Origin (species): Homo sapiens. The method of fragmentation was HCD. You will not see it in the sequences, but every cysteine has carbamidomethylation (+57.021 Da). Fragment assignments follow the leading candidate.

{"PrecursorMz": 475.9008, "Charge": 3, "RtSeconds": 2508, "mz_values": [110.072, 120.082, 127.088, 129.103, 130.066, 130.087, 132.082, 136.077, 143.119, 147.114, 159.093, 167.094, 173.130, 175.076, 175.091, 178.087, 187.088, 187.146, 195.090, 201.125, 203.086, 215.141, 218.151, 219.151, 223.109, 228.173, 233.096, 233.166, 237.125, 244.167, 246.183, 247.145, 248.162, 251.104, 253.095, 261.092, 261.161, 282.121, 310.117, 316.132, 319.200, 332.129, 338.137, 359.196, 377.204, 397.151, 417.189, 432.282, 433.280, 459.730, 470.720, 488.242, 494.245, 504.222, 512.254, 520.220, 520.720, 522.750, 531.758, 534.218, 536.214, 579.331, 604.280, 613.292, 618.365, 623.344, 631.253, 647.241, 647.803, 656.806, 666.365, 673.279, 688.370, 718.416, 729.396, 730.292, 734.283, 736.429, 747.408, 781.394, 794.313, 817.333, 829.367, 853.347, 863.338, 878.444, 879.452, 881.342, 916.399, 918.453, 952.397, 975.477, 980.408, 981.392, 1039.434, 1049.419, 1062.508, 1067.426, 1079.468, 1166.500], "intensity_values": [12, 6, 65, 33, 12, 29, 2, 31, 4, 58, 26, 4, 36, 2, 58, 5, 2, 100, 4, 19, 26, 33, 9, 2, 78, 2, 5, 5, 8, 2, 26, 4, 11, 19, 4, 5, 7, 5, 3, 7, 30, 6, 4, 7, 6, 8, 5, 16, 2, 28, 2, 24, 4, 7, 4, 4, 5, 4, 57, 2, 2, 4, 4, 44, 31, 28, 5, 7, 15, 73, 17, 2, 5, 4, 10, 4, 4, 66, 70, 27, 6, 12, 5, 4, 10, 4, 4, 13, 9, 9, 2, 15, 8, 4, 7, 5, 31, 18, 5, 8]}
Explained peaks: 656.806 y(11)^2; 147.114 y(1); 531.758 y(9)^2; 613.292 y(10)^2; 173.130 a(2); 129.103 y(1)-18; 1062.508 y(9); 136.077 immonium Y; 130.087 y(1)-17; 459.730 y(7)^2; 781.394 y(6); 246.183 y(2); 159.093 immonium W; 488.242 y(8)^2; 201.125 b(2); 666.365 y(5); 647.803 y(11)-18^2; 975.477 y(8); 110.072 immonium H; 918.453 y(7); 397.151 internal SGHD; 120.082 immonium F; 282.121 internal SGH; 522.750 y(9)-18^2; 579.331 y(4); 604.280 y(10)-18^2; 338.137 internal SYS; 310.117 internal GHD; 228.173 y(2)-18; 536.214 internal DSFW
Best candidate: ISYSGHDSFWVK
Reliability: very high
Modifications: none | Calculated monoisotopic mass: 1424.6725 Da | Mass error: +5.7 ppm | Matched intensity: 41% | Species: Homo sapiens